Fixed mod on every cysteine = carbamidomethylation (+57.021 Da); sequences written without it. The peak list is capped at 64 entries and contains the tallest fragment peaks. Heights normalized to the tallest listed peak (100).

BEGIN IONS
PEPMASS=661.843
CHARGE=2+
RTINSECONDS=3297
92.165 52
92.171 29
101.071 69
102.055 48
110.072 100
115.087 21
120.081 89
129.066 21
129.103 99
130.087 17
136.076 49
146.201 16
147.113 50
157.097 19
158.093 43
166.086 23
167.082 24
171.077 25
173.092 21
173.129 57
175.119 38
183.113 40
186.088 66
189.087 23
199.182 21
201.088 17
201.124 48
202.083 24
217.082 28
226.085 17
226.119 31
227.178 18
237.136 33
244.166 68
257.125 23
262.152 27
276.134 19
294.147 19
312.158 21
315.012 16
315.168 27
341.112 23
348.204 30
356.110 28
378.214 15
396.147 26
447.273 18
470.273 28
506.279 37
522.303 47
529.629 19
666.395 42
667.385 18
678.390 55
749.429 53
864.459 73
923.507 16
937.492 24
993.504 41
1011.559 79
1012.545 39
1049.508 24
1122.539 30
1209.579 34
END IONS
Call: LSEEDAGVFISR
Match probability: 0.99
Mods: none
Formula: C57H91N15O21
Monoisotopic mass: 1321.6514 Da
Source protein: Nitric oxide synthase 1 (Nos1, Q9Z0J4)
Measured neutral mass: 1321.671 Da
Stretches of unproven order: G7-V8, F9-I10
Ions assigned:
- E immonium, 102.055
- F immonium, 120.081
- y1-NH3, 158.093
- a2, 173.129
- y1, 175.119
- b2-H2O, 183.113
- b2, 201.124
- y2, 262.152
- b3-H2O, 312.158
- y4, 522.303
- y6, 678.390
- y7, 749.429
- y8, 864.459
- y9, 993.504
- y10, 1122.539
- y11, 1209.579

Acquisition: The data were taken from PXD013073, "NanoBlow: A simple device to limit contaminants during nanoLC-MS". Material from Mus musculus was analysed. The sample: material: brain tryptic digest; dose: 100 ng peptide injected. Proteolysis was carried out with trypsin. The fragmentation method was HCD, and the measurements were made on Q Exactive.